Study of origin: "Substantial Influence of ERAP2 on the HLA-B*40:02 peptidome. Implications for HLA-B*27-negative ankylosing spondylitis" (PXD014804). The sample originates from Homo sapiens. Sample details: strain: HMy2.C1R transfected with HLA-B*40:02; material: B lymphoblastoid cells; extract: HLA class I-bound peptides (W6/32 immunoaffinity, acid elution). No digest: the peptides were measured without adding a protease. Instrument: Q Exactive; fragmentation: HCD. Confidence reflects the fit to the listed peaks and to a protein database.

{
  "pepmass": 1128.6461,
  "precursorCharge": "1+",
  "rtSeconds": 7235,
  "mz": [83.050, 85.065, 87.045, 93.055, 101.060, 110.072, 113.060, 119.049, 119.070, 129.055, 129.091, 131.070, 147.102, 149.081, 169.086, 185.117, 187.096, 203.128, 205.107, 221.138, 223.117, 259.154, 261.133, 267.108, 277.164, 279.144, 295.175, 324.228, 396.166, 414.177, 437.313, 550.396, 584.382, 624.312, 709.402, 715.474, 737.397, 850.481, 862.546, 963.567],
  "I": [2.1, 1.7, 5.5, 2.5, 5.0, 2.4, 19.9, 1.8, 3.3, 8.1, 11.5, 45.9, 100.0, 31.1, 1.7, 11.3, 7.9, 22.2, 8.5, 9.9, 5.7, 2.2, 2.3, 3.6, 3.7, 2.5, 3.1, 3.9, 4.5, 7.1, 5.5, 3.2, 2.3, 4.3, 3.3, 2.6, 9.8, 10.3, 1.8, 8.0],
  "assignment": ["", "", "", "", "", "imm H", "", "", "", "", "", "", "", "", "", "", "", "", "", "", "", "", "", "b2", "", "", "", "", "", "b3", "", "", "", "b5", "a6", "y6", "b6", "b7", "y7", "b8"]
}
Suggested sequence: HEFPLILIF (fairly high)
Modified residues: none
Chemical formula: C58H85N11O12
Calculated mass: 1127.6379 Da
Precursor error: +0.8 ppm
Explained intensity: 14%
From protein: Origin recognition complex subunit 3 (ORC3, Q9UBD5)
Location: 242-250
Organism: Homo sapiens
Order not shown by the fragments: H1-E2, P4-L5